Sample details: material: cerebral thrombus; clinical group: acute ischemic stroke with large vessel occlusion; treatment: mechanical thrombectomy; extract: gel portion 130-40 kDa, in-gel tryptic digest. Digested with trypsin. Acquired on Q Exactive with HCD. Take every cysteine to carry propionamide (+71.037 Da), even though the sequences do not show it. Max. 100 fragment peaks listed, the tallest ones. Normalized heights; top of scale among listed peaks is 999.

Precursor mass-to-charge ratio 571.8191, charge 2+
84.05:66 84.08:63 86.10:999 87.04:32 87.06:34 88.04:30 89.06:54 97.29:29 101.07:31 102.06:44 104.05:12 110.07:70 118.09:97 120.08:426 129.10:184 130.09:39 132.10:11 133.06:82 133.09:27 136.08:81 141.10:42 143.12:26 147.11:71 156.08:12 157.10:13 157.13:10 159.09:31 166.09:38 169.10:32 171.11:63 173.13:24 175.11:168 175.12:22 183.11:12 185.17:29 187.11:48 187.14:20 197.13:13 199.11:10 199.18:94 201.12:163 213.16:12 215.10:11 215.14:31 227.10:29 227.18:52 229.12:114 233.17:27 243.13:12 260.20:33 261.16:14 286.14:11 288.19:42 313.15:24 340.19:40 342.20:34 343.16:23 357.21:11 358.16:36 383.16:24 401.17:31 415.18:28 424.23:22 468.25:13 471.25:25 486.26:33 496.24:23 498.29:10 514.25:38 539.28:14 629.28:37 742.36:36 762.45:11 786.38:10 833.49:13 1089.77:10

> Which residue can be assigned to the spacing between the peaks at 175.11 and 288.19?
They sit 113.08 apart, and that matches leucine or isoleucine (L/I) (residue mass 113.08).

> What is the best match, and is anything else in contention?
DLEGVDIILGV [near certain, 99%]

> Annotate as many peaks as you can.
* 118.09 = y1
* 175.11 = y2
* 288.19 = y3
* 229.12 = b2
* 358.16 = b3
* 415.18 = b4
* 514.25 = b5
* 629.28 = b6
* 742.36 = b7
* 157.10 = y2-H2O
* 496.24 = b5-H2O
* 88.04 = a1
* 201.12 = a2
* 486.26 = a5
* 143.12 = int. LG-CO
* 171.11 = int. LG
* 187.11 = int. VD-CO
* 199.18 = int. II-CO
* 215.10 = int. VD
* 215.14 = int. LE-CO
* 227.18 = int. II
* 243.13 = int. LE
* 286.14 = int. EGV
* 342.20 = int. DII
* 401.17 = int. EGVD
* 84.05 = immonium E-H2O
* 86.10 = immonium L/I
* 102.06 = immonium E

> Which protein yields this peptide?
Protein 4.1 (EPB41, P11171), residues 405 to 415.

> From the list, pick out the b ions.
b2, b3, b4, b5, b6 and b7.

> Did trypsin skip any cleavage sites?
It has none.